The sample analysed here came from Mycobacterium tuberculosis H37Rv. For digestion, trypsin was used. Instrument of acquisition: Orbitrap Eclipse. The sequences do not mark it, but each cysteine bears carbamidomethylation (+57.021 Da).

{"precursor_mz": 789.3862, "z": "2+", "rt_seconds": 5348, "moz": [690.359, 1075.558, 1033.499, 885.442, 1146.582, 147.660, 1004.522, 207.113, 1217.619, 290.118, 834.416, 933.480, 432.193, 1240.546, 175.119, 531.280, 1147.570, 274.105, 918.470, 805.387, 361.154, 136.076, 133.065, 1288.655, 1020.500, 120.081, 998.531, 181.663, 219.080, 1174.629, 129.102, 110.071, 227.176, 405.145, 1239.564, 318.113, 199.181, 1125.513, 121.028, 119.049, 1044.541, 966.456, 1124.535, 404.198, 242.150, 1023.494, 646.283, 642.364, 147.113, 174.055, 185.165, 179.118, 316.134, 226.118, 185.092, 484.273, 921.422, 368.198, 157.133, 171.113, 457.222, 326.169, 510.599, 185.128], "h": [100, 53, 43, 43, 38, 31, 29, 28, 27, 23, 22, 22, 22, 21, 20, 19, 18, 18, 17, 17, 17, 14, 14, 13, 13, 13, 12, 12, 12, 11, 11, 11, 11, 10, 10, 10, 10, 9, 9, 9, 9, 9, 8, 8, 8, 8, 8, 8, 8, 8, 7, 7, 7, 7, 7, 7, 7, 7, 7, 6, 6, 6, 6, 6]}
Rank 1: AAM[Oxidation]AALDIDPAFAER
Chance of being right: 99%
PTMs: oxidation on M3
Chemical formula: C68H108N18O23S
Precursor mass error: +1.5 ppm
Intensity explained: 36%
Cleavages seen: 8 of 14
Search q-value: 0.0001
Protein: Probable conserved ATP-binding protein ABC transporter (Rv1463, O53154)
Protein positions: 131-145
Organism: Mycobacterium tuberculosis
Neutral mass: 1576.758 Da
Residues whose order the peaks leave open: A1-M3, P10-E14
Annotated peaks: 175.119 y1 +R | 690.359 y6 | 805.387 y7 +D | 918.470 y8 +I | 1033.499 y9 +D | 1146.582 y10 +L | 1217.619 y11 +A | 1288.655 y12 +A | 290.118 b3 +AAM[Oxidation] | 361.154 b4 +A | 432.193 b5 +A | 226.118 b3-CH4SO | 404.198 a5 | 326.169 int(IDP) | 120.081 immonium F
Further peaks fit a co-eluting peptide: SGEMVAAVMQEGLTR (2+, m/z 789.89): 274.105 b3 | 405.145 b4 | 646.283 b7 | 834.416 y7 | 933.480 y8 | 1004.522 y9 | 1075.558 y10 | 1174.629 y11